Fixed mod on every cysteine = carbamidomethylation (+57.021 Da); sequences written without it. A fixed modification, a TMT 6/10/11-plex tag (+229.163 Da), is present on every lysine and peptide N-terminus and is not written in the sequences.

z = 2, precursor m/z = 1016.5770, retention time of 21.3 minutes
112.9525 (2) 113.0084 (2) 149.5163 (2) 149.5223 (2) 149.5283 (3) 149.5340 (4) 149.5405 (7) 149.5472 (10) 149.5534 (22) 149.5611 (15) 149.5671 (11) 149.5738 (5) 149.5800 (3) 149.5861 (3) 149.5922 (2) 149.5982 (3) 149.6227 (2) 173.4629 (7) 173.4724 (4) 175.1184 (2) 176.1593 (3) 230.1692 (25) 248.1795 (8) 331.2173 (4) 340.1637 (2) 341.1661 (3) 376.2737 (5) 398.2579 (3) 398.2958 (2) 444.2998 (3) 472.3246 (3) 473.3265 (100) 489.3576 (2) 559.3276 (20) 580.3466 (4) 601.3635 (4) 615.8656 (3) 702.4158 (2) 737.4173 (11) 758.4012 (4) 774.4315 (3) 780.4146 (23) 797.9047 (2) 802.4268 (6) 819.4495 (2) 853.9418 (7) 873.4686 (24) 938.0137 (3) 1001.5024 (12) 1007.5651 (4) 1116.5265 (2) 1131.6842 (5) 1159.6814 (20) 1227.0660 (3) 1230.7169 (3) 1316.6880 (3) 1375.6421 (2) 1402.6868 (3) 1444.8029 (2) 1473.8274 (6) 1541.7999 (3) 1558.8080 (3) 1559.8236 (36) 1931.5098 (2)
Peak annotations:
376.2737: y1
473.3265: y2
873.4686: y6
1230.7169: y7
615.8656: y7++
1473.8274: y9
737.4173: y9++
331.2173: b1
444.2998: b2
559.3276: b3
802.4268: b5
1159.6814: b6
580.3466: b6++
1444.8029: b9
1559.8236: b10
780.4146: b10++
758.4012: y5-H2O
1541.7999: b10-H2O
774.4315: a5
1131.6842: a6
1007.5651: prec-H2O++
601.3635: int(GWK)
230.1692: tag ion
Call: TIDGWKPGMDPK, 99%
Elemental formula: C84[13C]12H153N18[15N]3O24S
Precursor mass error: -1.8 ppm
Explained intensity: 64%
Organism: Chaetomium thermophilum
Neutral mass: 2031.139 Da
Order not shown by the fragments: G4-W5, P7-M9

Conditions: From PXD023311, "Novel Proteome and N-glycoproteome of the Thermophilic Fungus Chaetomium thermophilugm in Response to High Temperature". Species: Thermochaetoides thermophila. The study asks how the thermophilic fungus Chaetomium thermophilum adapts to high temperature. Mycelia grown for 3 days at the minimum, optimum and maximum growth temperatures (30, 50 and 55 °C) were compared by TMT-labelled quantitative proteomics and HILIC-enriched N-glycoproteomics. The sample: strain: CGMCC 3.17990; material: mycelium; medium: CCM medium; time: 3 days growth; temperature: 30, 50 and 55 °C mixed in one TMT set; fraction: 11. The proteins were cleaved with trypsin. These are HCD spectra acquired on Q Exactive Plus.